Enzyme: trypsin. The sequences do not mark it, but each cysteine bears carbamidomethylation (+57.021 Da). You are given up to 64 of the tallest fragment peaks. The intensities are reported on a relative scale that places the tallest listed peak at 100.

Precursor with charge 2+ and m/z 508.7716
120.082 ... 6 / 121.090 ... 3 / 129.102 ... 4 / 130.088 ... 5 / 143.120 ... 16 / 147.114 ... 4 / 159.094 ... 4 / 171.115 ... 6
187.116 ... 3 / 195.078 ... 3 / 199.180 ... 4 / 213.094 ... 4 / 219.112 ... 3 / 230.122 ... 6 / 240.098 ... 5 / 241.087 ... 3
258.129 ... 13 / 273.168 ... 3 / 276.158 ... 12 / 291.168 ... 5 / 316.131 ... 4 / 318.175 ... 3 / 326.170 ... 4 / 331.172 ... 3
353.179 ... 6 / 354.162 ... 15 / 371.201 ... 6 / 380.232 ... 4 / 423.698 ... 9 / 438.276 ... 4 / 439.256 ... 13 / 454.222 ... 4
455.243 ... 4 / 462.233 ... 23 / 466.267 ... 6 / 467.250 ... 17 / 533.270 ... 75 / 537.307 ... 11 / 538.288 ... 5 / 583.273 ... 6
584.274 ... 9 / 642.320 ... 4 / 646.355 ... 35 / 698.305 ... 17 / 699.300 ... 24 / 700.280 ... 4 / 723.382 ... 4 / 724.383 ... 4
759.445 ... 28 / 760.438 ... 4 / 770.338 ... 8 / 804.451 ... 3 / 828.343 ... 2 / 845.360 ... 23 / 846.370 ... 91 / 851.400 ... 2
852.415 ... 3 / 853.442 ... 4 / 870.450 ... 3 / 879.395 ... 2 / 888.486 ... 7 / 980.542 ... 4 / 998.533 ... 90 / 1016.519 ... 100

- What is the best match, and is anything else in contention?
  QELIAWEK
Chance of being right: 99%

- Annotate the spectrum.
  m/z 147.114: y1
m/z 276.158: y2
m/z 462.233: y3
m/z 533.270: y4
m/z 646.355: y5
m/z 759.445: y6
m/z 380.232: y6++
m/z 888.486: y7
m/z 371.201: b3
m/z 870.450: b7
m/z 129.102: y1-H2O
m/z 130.088: y1-NH3
m/z 258.129: y4-H2O++
m/z 240.098: b2-H2O
m/z 241.087: b2-NH3
m/z 353.179: b3-H2O
m/z 354.162: b3-NH3
m/z 466.267: b4-H2O
m/z 467.250: b4-NH3
m/z 537.307: b5-H2O
m/z 538.288: b5-NH3
m/z 723.382: b6-H2O
m/z 724.383: b6-NH3
m/z 852.415: b7-H2O
m/z 853.442: b7-NH3
m/z 230.122: a2
m/z 159.094: immonium W
m/z 760.438: y6 13C